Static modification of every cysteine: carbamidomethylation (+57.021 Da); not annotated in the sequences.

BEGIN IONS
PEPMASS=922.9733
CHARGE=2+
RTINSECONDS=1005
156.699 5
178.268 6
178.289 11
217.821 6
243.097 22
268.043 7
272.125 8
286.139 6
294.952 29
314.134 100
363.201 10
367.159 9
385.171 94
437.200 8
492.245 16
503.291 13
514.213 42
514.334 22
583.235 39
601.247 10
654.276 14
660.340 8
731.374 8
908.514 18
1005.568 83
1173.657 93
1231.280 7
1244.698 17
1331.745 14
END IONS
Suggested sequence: [Acetyl]-AEAAESAPAPPPAEPAAKK (99%)
PTMs: acetylation on the N-terminus | Molecular formula: C81H129N21O28 | Calculated monoisotopic mass: 1843.9316 Da | Share of listed intensity explained: 87% | Bond coverage: 9 of 18 | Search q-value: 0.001 | Order taken from the database: A1-E2, P8-A9, P11-E14, P15-K19
Explained peaks:
- 514.33: y5
- 908.51: y9
- 1005.57: y10
- 503.29: y10^2+
- 1173.66: y12
- 1244.70: y13
- 1331.75: y14
- 243.10: b2
- 314.13: b3
- 385.17: b4
- 514.21: b5
- 601.25: b6
- 367.16: b4-H2O
- 583.24: b6-H2O
- 654.28: b7-H2O
- 286.14: a3
- 272.13: internal-EAA
- 363.20: internal-PAPP
- 492.25: internal-PPPAE

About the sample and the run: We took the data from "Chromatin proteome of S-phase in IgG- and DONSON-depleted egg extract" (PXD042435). Sample source (organism): Xenopus laevis. Sample details: material: egg extract replicating chromatin; fraction: band 10. Digestion of the proteins employed trypsin. Run on Orbitrap Fusion Lumos.